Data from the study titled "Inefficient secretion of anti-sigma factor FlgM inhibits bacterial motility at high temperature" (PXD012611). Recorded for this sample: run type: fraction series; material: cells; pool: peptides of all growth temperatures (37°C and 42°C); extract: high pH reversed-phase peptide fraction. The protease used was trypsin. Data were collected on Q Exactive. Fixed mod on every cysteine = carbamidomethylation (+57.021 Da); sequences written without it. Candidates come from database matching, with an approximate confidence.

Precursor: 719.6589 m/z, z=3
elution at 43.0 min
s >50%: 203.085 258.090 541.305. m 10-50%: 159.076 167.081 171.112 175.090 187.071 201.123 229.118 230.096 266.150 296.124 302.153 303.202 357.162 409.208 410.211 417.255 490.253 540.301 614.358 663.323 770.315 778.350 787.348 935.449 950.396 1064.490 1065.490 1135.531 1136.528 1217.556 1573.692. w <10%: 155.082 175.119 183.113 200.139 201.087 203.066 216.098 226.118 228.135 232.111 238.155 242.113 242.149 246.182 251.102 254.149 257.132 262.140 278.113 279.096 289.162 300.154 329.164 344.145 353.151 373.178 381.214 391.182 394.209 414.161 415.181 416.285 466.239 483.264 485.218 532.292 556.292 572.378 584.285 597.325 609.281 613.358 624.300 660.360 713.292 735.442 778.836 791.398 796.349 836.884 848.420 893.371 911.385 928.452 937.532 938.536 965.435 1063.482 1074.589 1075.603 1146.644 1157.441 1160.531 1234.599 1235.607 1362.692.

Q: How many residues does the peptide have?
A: It contains 21 residues.

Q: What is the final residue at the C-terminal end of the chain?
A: R = arginine.

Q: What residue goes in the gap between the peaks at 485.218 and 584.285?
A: For a gap of 99.067, the match is valine (V), with residue mass 99.068.

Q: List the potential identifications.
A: AGVPCVPGSDGPLGDDMDKNR
Assignment confidence: confident
Other contenders: none in contention

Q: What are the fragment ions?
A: y1 (175.119), a3 (200.139), b3 (228.135), y2 (289.162), y3 (417.255), b5 (485.218), a6 (556.292), b6 (584.285), y11 2+ (609.281), y5 (663.323), y6 (778.350), y15-NH3 2+ (778.836), y15 2+ (787.348), y16 2+ (836.884), y7 (893.371), y8 (950.396), y18 2+ (965.435), y9 (1063.482), y10 (1160.531), y11 (1217.556), y15 (1573.692)
Probable second peptide in the scan: MAVAESGMGIVEDK, charge 2, m/z 718.84; its peaks: b2 (203.085), y2 (262.140), b3 (302.153), y3 (391.182), y4 (490.253), y6 (660.360), y7 (791.398), y8 (848.420), y9 (935.449), y10 (1064.490), y11 (1135.531), y12 (1234.599)